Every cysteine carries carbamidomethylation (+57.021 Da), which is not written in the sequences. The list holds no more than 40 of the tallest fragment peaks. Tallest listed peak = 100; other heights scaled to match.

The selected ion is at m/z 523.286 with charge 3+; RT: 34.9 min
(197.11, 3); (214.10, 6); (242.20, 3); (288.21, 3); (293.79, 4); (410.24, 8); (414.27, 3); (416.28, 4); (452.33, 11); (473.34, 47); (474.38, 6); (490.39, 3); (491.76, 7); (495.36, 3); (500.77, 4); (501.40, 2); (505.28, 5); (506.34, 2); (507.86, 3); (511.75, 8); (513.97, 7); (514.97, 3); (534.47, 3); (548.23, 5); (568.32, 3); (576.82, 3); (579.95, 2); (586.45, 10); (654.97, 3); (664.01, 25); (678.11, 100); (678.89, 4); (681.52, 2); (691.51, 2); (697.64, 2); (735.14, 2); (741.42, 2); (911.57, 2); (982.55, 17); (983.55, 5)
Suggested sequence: AGLPAGTLDDAIGQLR (confident)
PTMs: none
Monoisotopic mass: 1566.8366 Da
Share of listed intensity explained: 45%
Backbone bonds with an ion: 10 of 15
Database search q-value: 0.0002
Protein match: Serine/threonine protein phosphatase PstP (pstP, P9WHW5)
Location: 398-413
Organism: Mycobacterium tuberculosis
Labelled peaks:
473.34: y4
664.01: y13²⁺
982.55: b11
586.45: y5
410.24: b5
214.10: a3
474.38: y4+i
500.77: y9²⁺
293.79: y5²⁺
416.28: y3
568.32: b7
242.20: b3
288.21: y2
576.82: b13²⁺
911.57: b10
681.52: b8
697.64: b15²⁺
579.95: y11²⁺

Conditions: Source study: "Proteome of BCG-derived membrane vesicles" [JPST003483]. Derived from Mycobacterium tuberculosis variant bovis BCG. Experimental condition: strain: BCG; material: membrane vesicles; extract: SDS-PAGE in-gel tryptic digest. The peptides come from proteins digested with trypsin. Instrument of acquisition: LTQ Orbitrap Velos Pro. MS2 resolution: low (0.5 m/z tolerance).